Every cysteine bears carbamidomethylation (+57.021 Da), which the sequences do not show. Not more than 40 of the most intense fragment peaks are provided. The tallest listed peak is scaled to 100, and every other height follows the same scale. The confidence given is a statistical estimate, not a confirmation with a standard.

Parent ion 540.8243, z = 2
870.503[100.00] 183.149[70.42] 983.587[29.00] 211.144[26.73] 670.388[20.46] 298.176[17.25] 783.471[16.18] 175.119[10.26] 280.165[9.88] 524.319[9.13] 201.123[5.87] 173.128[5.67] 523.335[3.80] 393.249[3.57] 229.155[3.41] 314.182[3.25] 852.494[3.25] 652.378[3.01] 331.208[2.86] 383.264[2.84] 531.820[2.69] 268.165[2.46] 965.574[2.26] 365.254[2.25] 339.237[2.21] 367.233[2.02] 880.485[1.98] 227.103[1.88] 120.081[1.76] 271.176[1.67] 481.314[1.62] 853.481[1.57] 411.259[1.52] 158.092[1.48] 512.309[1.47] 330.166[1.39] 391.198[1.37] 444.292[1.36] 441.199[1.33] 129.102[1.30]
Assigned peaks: y1 +R = 175.119, y3 +GV = 331.208, y4 +I = 444.292, y5^2 +P = 271.176, y6 +E = 670.388, y7 +I = 783.471, y8 +S = 870.503, y9 +L = 983.587, b2 +PL = 211.144, b3 +S = 298.176, b4 +I = 411.259, y1-NH3 = 158.092, y3-NH3 = 314.182, y5-NH3 = 524.319, y6-H2O = 652.378, y8-H2O = 852.494, y8-NH3 = 853.481, y9-H2O = 965.574, b3-H2O = 280.165, b4-H2O = 393.249, a2 = 183.149, a4 = 383.264, precursor-H2O^2 = 531.820, internal LS-CO = 173.128, internal LS = 201.123, internal EP = 227.103, internal PIG = 268.165, internal SIE = 330.166, internal PIGV = 367.233
ID: PLSIEPIGVR
P(correct): 99%
Chemical formula: C49H85N13O14
Share of listed intensity explained: 94%
Bond coverage: 8 of 9
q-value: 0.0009
Source protein: Ceruloplasmin (CP, P00450)
Position in protein: 472-481
Stretches of unproven order: G8-V9

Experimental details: The protease here was trypsin. The instrument was Q Exactive HF-X.